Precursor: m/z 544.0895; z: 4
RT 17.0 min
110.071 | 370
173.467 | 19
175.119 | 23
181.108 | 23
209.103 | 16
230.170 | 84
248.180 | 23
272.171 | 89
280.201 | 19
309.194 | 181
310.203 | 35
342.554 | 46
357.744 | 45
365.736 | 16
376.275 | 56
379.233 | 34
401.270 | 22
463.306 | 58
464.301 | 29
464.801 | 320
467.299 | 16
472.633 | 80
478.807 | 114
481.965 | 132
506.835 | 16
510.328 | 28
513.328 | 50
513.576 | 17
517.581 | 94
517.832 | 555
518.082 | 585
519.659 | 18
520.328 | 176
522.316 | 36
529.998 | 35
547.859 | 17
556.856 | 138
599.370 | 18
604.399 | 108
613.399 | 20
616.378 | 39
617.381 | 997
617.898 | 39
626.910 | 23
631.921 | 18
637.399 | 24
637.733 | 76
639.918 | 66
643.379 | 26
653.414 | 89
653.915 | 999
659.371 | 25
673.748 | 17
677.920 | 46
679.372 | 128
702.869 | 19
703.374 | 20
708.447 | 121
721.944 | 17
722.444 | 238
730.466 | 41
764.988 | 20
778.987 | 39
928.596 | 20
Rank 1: [TMT6plex]-GGINK[TMT6plex]PPIAHLPGSK[TMT6plex]
Est. probability: 99%
PTMs: a TMT 6/10/11-plex tag on the N-terminus, a TMT 6/10/11-plex tag on K5 and a TMT 6/10/11-plex tag on K15
Molecular formula: C91[13C]12H172N23[15N]3O24
Calculated monoisotopic mass: 2172.3351 Da
Matched intensity: 56%
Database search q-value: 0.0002
Source protein: Chromatin assembly factor 1-like protein (CTHT_0059200, G0SD74)
Location: 374-388
Organism: Chaetomium thermophilum
Precursor neutral mass: 2172.329 Da
Order taken from the database: G1-K5, P7-A9
Peak assignments: [(376.275, "y1"), (463.306, "y2"), (520.328, "y3"), (617.381, "y4"), (309.194, "y4++"), (730.466, "y5"), (365.736, "y5++"), (928.596, "b5"), (464.801, "b5++"), (513.328, "b6++"), (653.915, "b9++"), (722.444, "b10++"), (481.965, "b10+++"), (778.987, "b11++"), (519.659, "b11+++"), (599.370, "y4-H2O"), (181.108, "int(AH-CO)"), (209.103, "int(AH)"), (379.233, "int(PPIA)"), (110.071, "H immonium"), (230.170, "cleaved tag")]

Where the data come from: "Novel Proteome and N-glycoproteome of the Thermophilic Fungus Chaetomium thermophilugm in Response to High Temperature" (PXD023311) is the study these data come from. The material is from Thermochaetoides thermophila. Protein cleavage by trypsin. Instrument: Q Exactive Plus, HCD.